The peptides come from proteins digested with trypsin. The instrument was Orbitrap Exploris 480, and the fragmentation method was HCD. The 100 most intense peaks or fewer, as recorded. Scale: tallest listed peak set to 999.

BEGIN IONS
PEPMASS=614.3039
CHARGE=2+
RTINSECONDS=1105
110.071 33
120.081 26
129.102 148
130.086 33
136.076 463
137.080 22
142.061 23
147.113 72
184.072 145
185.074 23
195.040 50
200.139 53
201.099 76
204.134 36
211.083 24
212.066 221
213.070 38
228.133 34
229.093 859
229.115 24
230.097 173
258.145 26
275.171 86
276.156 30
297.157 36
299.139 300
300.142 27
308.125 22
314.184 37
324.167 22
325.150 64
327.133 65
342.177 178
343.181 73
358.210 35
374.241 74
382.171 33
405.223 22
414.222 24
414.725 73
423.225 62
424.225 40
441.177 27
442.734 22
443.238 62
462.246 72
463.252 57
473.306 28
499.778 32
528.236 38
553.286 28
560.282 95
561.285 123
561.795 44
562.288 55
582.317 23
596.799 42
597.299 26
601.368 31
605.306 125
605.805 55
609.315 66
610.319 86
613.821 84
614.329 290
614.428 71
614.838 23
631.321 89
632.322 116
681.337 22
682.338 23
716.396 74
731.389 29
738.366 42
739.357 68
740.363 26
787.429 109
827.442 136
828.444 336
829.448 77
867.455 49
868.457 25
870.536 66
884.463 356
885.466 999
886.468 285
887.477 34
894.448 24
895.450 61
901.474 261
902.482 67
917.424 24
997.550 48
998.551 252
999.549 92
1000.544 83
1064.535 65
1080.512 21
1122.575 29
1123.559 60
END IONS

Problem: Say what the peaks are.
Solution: 147.113 y1; 204.134 y2; 275.171 y3; 374.241 y4; 473.306 y5; 601.368 y6; 716.396 y7; 787.429 y8; 901.474 y9; 1064.535 y10; 327.133 b2; 441.177 b3; 129.102 y1-H2O; 130.086 y1-NH3; 258.145 y3-NH3; 299.139 a2; 605.306 precursor-H2O(2+); 228.133 internal VAG; 136.076 Imm-Y; 137.080 Imm-Y isotope; 300.142 a2 isotope; 605.805 precursor-H2O(2+) isotope; 902.482 y9 isotope

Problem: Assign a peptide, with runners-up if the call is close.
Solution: YYNADQVVAGK (secure)
Apparently also in the isolation window: NNIGPVAHFEK, charge 2, m/z 613.32; its peaks: 229.093 b2; 276.156 y2; 342.177 b3; 423.225 y3; 560.282 y4; 631.321 y5; 827.442 y7; 884.463 y8; 997.550 y9